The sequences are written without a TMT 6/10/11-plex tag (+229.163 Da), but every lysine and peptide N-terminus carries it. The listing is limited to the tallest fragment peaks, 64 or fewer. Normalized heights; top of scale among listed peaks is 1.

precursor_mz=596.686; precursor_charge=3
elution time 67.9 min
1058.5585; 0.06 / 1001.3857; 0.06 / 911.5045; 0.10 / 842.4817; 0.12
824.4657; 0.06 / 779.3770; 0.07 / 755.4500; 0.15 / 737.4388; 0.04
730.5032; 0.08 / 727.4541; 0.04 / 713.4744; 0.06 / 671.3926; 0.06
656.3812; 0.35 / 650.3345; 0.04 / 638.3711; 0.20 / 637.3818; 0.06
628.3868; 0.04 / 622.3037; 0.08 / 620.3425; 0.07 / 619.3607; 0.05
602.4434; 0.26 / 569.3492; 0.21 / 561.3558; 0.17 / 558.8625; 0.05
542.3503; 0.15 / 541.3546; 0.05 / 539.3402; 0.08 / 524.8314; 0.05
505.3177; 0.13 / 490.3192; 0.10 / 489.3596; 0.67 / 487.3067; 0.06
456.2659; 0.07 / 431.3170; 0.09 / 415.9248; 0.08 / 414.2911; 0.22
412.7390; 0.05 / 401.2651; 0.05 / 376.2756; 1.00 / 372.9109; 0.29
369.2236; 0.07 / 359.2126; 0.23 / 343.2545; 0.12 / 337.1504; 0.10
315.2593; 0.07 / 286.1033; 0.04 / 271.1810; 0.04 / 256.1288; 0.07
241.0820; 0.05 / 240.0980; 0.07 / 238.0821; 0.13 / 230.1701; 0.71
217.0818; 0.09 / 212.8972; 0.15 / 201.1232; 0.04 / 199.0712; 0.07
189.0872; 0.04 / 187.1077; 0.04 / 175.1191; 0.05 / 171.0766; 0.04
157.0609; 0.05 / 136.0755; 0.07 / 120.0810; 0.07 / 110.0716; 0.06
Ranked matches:
  EPISVSSEQLLK | near certain, 99%
PTMs: only the fixed ones; Elemental formula: C74[13C]8H140N16[15N]2O25; Share of listed intensity explained: 59%; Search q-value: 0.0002; Species: Equus caballus; Neutral mass: 1787.036 Da; Residues whose order the peaks leave open: S7-E8
What each peak is:
  376.2756 y(1)
  230.1701 tag ion
  489.3596 y(2)
  656.3812 b(4)
  602.4434 y(3)
  359.2126 b(1)
  569.3492 b(3)
  638.3711 b(4)-H2O
  755.4500 b(5)
  842.4817 b(6)
  911.5045 b(7)-H2O
  217.0818 internal-SE
  730.5032 y(4)
  199.0712 internal-SE-H2O
  456.2659 b(2)
  1058.5585 b(8)
  713.4744 y(4)-NH3
  824.4657 b(6)-H2O
  541.3546 a(3)
  727.4541 a(5)
  189.0872 internal-SE-CO
  628.3868 a(4)
  187.1077 internal-SV
  201.1232 internal-IS
  737.4388 b(5)-H2O

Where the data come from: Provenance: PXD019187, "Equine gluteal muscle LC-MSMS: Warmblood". Sample origin: Equus caballus. The sample: strain: Warmblood; material: gluteus medius muscle; mixed groups: myofibrillar myopathy and control horses in one TMT10 set; extract: RIPA buffer protein extract, tryptic peptides. The proteins had been digested by trypsin. Acquisition was done on Q Exactive HF.